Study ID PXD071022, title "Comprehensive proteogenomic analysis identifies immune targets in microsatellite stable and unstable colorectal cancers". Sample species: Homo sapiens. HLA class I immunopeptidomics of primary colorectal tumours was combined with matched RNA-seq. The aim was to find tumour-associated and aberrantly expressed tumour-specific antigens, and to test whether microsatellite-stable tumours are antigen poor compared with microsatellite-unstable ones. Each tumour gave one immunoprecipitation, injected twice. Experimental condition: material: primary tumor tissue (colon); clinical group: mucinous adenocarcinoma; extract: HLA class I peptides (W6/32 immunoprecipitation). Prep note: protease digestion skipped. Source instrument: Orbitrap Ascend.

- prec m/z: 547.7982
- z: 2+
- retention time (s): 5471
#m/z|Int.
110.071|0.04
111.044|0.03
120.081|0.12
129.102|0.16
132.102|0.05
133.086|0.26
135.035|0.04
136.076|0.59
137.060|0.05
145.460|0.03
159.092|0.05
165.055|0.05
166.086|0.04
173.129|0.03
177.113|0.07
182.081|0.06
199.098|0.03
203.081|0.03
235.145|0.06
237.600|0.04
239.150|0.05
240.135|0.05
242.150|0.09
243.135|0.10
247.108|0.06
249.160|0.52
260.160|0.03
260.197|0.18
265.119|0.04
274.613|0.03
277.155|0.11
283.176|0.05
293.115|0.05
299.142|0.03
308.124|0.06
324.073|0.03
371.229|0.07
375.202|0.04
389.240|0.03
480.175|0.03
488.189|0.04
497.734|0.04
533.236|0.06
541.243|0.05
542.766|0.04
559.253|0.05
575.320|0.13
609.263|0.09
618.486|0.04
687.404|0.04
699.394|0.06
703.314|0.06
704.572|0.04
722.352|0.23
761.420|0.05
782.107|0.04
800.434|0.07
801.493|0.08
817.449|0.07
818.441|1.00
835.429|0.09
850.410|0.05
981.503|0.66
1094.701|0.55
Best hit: IYGSVWEKL
Reliability: confident
Runners-up: nothing close
Chemical formula: C53H79N11O14 | Calculated monoisotopic mass: 1093.5808 Da | Share of listed intensity explained: 50% | Cleavages seen: 7 of 8 | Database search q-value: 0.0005 | Source protein: Sphingomyelin synthase-related protein 1 (SAMD8, Q96LT4) | Residues: 265-273 | Species: Homo sapiens
Annotation:
y1	132.102
imm. Y	136.076
imm. W	159.092
a2	249.160
y2	260.197
b2	277.155
internal YGS	308.124
y3-H2O	371.229
y3	389.240
y4	575.320
y6	761.420
y7-H2O	800.434
y7	818.441
y8	981.503